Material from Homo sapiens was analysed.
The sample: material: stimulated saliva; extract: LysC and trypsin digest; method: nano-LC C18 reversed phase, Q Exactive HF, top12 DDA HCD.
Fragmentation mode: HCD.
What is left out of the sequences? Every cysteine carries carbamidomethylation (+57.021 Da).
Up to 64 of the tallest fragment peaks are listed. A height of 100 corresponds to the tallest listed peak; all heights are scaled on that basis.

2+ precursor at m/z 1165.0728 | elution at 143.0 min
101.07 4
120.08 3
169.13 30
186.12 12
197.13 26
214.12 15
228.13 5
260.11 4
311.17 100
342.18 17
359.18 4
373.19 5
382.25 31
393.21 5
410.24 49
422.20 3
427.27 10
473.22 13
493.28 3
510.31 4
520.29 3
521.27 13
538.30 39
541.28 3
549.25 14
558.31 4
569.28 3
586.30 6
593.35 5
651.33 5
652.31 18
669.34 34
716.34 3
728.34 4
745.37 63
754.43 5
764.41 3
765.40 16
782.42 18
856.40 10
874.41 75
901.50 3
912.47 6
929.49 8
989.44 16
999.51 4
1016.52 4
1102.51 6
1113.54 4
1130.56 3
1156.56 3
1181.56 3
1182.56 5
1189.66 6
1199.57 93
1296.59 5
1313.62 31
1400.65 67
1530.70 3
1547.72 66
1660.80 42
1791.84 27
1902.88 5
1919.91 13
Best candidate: PVNVQMLFSNPLDEPVRDCV, 98%
Modified residues: only the fixed ones; Calculated mass: 2328.1242 Da; Mass error: +2.9 ppm; Bonds covered: 14 of 19; From protein: Protein-glutamine gamma-glutamyltransferase E (TGM3, Q08188); Taxon: Homo sapiens
Assigned peaks:
311.17 b3
1199.57 y10
874.41 y7
1400.65 y12
1547.72 y13
745.37 y6
410.24 b4
1660.80 y14
538.30 b5
669.34 b6
1313.62 y11
382.25 a4
169.13 a2
1791.84 y15
197.13 b2
782.42 b7
652.31 b6-NH3
342.18 NVQ internal
765.40 b7-NH3
989.44 y8
214.12 VN internal
549.25 y4
521.27 b5-NH3
473.22 NVQM internal
1919.91 y16
186.12 VN-CO internal
856.40 y7-H2O
929.49 b8
912.47 b8-NH3
1102.51 y9
754.43 a7
1296.59 y11-NH3
373.19 QML internal
228.13 VQ internal
1182.56 y10-NH3
393.21 b4-NH3
651.33 b6-H2O
1902.88 y16-NH3
101.07 imm. Q
510.31 a5
359.18 VQM internal
1016.52 b9
1113.54 b10-NH3
728.34 y6-NH3
260.11 y2-H2O
1130.56 b10
120.08 imm. F
1530.70 y13-NH3
1156.56 prec-NH3++
1181.56 y10-H2O
520.29 b5-H2O
764.41 b7-H2O
901.50 a8